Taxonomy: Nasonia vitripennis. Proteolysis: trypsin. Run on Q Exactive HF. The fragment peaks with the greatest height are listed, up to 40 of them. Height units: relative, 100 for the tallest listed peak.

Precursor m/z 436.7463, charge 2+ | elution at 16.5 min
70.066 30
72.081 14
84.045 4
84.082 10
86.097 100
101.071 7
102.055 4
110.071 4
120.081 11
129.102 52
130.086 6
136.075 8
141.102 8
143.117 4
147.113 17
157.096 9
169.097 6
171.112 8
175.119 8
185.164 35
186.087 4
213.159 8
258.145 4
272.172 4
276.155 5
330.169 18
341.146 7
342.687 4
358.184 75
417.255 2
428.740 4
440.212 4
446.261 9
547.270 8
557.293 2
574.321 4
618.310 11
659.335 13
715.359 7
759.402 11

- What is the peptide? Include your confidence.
  IGQQGLEK
Estimated confidence: 99%

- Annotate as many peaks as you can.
  * 147.113 = y1 +K
* 276.155 = y2 +E
* 446.261 = y4 +GL
* 574.321 = y5 +Q
* 759.402 = y7 +GQ
* 171.112 = b2 +IG
* 129.102 = y1-H2O
* 130.086 = y1-NH3
* 258.145 = y2-H2O
* 557.293 = y5-NH3
* 342.687 = y6-H2O^2
* 143.117 = a2
* 84.045 = Imm-E-H2O
* 84.082 = Imm-K-NH3
* 86.097 = Imm-L/I
* 101.071 = Imm-Q
* 102.055 = Imm-E

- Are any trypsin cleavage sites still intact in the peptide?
  None were missed.

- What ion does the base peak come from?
  The ion at m/z 86.097 is Imm-L/I, corresponding to the immonium ion of leucine or isoleucine.